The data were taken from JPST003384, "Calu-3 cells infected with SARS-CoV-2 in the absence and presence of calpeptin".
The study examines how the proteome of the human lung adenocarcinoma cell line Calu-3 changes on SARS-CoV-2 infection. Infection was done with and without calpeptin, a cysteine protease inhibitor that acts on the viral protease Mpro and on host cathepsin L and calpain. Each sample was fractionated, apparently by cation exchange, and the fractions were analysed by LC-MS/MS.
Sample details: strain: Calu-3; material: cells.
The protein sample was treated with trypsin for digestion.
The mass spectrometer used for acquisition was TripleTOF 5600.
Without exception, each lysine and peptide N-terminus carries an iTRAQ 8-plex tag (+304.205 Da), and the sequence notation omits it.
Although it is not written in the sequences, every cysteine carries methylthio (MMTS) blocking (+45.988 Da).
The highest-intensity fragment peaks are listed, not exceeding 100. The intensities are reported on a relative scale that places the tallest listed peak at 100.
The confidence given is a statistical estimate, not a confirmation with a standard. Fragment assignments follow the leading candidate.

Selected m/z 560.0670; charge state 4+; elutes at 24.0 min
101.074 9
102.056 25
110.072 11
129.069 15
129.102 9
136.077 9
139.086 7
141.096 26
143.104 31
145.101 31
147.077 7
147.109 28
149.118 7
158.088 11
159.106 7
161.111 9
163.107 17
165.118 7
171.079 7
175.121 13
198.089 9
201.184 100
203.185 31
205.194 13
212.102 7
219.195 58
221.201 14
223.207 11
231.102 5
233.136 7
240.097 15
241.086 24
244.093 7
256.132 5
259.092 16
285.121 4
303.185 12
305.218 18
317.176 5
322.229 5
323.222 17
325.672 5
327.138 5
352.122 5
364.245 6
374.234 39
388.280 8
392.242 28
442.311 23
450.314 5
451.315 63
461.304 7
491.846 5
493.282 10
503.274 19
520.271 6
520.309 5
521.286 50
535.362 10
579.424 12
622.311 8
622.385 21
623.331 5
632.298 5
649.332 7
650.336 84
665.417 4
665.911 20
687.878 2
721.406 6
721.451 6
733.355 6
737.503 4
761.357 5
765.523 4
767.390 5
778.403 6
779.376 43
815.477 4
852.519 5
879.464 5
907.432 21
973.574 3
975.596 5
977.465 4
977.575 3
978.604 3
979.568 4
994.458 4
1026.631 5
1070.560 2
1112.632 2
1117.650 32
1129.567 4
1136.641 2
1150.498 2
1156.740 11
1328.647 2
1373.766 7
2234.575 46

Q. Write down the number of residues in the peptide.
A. Peptide length = 12 residues.

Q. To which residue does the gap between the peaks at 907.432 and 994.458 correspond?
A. The interval measures 87.026 and matches serine (S), residue mass 87.032.

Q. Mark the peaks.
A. 102.056 = imm(E), 364.245 = a1, 392.242 = b1, 442.311 = y2(2+), 451.315 = y1, 491.846 = y3(2+), 503.274 = b2-H2O, 521.286 = b2, 535.362 = y4(2+), 622.385 = y6(2+), 650.336 = b3, 665.911 = y7(2+), 761.357 = b4-H2O, 779.376 = b4, 907.432 = b5, 994.458 = b6, 1150.498 = b8-H2O, 1156.740 = y5

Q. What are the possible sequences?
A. SEEEQSSSSVKK
Chance of being right: 99%

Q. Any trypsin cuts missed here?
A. 1 skipped, after K11.

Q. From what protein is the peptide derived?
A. Heterogeneous nuclear ribonucleoproteins C1/C2 (HNRNPC, P07910), residues 233 to 244.